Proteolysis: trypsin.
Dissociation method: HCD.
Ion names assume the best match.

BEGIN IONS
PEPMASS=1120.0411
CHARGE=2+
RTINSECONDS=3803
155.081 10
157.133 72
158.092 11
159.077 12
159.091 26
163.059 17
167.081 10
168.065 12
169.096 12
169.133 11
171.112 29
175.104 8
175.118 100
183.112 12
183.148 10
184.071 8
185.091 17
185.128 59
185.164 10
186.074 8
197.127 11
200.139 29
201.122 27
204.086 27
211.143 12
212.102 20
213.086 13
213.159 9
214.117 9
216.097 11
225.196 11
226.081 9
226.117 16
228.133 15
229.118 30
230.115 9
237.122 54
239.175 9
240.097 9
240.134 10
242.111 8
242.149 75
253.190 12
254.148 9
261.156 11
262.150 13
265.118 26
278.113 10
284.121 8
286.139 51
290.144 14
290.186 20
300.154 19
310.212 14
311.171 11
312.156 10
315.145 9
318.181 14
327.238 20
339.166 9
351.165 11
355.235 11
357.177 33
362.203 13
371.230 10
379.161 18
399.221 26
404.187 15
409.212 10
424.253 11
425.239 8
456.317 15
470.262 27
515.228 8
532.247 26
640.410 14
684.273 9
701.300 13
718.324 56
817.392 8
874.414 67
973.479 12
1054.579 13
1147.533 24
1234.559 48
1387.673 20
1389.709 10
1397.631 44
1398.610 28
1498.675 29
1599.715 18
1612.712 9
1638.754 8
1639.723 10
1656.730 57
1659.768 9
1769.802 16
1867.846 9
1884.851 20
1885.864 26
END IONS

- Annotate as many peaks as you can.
  175.118 (y1), 290.144 (y2), 404.187 (y3), 532.247 (y4), 718.324 (y5), 817.392 (y6), 874.414 (y7), 973.479 (y8), 1147.533 (y9), 1234.559 (y10), 1397.631 (y11), 1498.675 (y12), 1599.715 (y13), 1656.730 (y14), 1884.851 (y16), 185.128 (b2), 242.149 (b3), 355.235 (b4), 470.262 (b5), 158.092 (y1-NH3), 701.300 (y5-NH3), 1639.723 (y14-NH3), 157.133 (a2), 327.238 (a4), 159.077 (int. GT), 171.112 (int. IG), 201.122 (int. ID-CO), 229.118 (int. ID), 237.122 (int. TY-CO), 265.118 (int. TY), 286.139 (int. GID), 315.145 (int. WQ), 399.221 (int. IGID), 159.091 (imm. W), 1885.864 (y16 iso1)

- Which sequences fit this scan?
  AIGIDLGTTYSC[Propionamide]VGVWQNDR (prob. 90%)